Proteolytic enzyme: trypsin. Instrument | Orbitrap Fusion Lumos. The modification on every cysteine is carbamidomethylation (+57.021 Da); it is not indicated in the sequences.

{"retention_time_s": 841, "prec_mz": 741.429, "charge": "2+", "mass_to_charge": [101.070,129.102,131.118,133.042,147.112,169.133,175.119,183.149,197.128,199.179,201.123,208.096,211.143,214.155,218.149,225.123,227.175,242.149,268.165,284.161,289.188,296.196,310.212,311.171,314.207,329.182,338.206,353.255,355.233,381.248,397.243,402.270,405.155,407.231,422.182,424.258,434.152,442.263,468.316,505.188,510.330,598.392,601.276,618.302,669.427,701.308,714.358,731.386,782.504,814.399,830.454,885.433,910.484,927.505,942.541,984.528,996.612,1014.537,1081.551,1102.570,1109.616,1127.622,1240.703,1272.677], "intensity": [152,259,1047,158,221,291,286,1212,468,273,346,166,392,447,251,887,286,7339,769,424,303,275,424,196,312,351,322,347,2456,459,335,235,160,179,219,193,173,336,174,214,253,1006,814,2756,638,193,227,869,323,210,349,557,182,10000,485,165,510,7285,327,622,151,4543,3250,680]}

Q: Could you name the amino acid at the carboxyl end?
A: R (arginine).

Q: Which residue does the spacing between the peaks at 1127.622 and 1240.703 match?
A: A gap of 113.081 fits leucine or isoleucine (L/I), residue mass 113.084.

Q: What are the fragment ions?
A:
imm Q 101.070
imm C(cam) 133.042
int. PV-CO 169.133
y1 175.119
int. LP-CO 183.149
int. PV 197.128
int. IL-CO 199.179
int. LS 201.123
int. LP 211.143
a2 214.155
b2-NH3 225.123
int. IL 227.175
b2 242.149
int. SPV 284.161
int. ILS-H2O 296.196
int. PVL 310.212
int. ILS 314.207
b3-NH3 338.206
b3 355.233
int. LSPV 397.243
y3-NH3 405.155
y3 422.182
int. QILS 442.263
b4 468.316
y5-NH3 601.276
y5 618.302
y6-NH3 714.358
y6 731.386
y7 830.454
y8-NH3 910.484
y8 927.505
y9 1014.537
y10-H2O 1109.616
y10 1127.622
y11 1240.703

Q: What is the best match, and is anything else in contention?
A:
  LQILSPVLPVSCR (near certain)